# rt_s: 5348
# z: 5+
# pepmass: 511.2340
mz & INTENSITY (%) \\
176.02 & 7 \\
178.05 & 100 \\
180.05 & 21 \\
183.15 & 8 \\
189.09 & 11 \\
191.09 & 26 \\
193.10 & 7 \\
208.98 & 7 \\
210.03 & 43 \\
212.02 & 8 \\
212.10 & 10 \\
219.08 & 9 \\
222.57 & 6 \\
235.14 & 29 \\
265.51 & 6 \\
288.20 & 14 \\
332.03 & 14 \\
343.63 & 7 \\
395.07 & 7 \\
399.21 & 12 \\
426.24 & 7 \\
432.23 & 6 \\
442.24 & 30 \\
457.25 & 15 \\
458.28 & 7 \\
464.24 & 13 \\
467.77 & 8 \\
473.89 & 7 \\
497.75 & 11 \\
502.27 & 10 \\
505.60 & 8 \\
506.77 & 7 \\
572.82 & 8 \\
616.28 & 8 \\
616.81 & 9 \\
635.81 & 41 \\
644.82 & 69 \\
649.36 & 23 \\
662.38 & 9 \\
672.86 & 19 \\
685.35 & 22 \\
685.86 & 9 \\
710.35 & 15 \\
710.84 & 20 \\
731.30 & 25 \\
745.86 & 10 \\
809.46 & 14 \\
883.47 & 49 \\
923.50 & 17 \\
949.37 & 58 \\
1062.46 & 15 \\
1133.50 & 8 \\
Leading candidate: SMDGARDSEIAMGGYQPHHLSHR
Certainty: 0.90
Also possible: none in contention
Elemental formula: C105H162N36O35S2 | Theoretical neutral mass: 2551.1445 Da | Intensity explained: 41% | Bond coverage: 8 of 22 | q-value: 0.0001 | Measured neutral mass: 2551.134 Da
Ion assignments: a2 191.09; b2 219.08; y3 399.21; y7(2+) 442.24; y12(3+) 473.89; y8-NH3(2+) 497.75; y11-H2O(2+) 635.81; y11(2+) 644.82; y5 649.36; y12(2+) 710.35; y13(2+) 745.86; y7 883.47; b9 949.37; b10 1062.46; b11 1133.50

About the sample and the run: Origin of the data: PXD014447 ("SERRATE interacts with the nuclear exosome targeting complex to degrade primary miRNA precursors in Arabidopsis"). Source organism: Arabidopsis thaliana. Protease for the digest: trypsin. Note that the instrument was Q Exactive.